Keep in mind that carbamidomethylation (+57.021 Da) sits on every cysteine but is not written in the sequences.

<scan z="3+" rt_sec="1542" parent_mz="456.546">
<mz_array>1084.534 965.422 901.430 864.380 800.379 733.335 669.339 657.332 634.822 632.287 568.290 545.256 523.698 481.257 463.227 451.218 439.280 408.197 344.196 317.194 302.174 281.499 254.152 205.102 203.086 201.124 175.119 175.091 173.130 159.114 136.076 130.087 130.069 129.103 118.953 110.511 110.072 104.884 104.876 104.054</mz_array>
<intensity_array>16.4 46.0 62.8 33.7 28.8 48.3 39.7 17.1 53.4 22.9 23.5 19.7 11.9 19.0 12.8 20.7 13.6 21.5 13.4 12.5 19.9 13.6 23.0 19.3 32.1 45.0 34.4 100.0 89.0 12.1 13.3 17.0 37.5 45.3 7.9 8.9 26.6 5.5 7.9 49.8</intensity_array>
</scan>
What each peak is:
408.197,y3 +NM[+15.9949]K
545.256,y4 +H
632.287,y5 +S
733.335,y6 +T
864.380,y7 +M
965.422,y8 +T
203.086,b2 +MA
129.103,y1-H2O
130.087,y1-NH3
344.196,y3-CH4SO
481.257,y4-CH4SO
568.290,y5-CH4SO
669.339,y6-CH4SO
800.379,y7-CH4SO
901.430,y8-CH4SO
175.091,a2
302.174,int. SIT
104.054,Imm-M
110.072,Imm-H
Possible identities:
1) MASITMTSHNM[+15.9949]K 0.99
Modifications: oxidation on M11
Theoretical neutral mass: 1366.6043 Da
Explained intensity: 58%

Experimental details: The digestion used trypsin. Fragmentation: HCD; instrument: Orbitrap Fusion Lumos.